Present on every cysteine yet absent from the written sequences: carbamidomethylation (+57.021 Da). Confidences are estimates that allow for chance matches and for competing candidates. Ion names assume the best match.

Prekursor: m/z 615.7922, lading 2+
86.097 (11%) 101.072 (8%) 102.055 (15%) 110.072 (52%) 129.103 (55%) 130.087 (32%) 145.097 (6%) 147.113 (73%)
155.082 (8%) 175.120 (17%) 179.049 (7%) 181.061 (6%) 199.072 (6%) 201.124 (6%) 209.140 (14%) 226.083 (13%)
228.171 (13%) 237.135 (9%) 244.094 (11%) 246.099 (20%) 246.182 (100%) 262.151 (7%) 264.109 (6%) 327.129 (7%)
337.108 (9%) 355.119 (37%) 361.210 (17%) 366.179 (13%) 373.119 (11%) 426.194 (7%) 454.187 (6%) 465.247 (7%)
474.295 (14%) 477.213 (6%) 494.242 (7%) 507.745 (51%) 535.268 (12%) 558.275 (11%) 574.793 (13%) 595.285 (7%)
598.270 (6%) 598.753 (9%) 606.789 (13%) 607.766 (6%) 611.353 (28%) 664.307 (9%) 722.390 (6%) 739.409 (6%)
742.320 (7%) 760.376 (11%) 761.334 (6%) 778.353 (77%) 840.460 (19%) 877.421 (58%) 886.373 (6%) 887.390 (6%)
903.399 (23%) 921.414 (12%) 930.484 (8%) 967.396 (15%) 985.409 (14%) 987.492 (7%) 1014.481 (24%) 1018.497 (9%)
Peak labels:
mz,ion
147.113,y1
246.182,y2
361.210,y3
474.295,y4
611.353,y5
739.409,y6
840.460,y7
987.492,y8
244.094,b2
985.409,b8
129.103,y1-H2O
130.087,y1-NH3
228.171,y2-H2O
722.390,y6-NH3
226.083,b2-H2O
327.129,b3-CH4SO
373.119,b3-H2O
921.414,b8-CH4SO
967.396,b8-H2O
102.055,a1
606.789,precursor-H2O++
366.179,int HLD
465.247,int HLDV
86.097,immonium L/I
101.072,immonium Q
110.072,immonium H
Match: ENM(+15.99)TQHLDVK (confidence 0.99)
Modifications: oxidation on M3
Chemical formula: C50H83N15O19S
Bonds covered: 8 of 9
Probably mixed in: GCHVNECLSR (2+, m/z 616.27): y1 175.120, y2 262.151, b3 355.119, b4 454.187, y4 535.268, y5 664.307, y6 778.353, y7 877.421, y8 1014.481

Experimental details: The origin of the sample is Mus musculus. Recorded for this sample: material: whole brain; genotype: wild type (Grb2 fl/fl control). Proteolytic enzyme: trypsin. Peptides were fragmented with HCD and the spectra were recorded on Q Exactive Plus.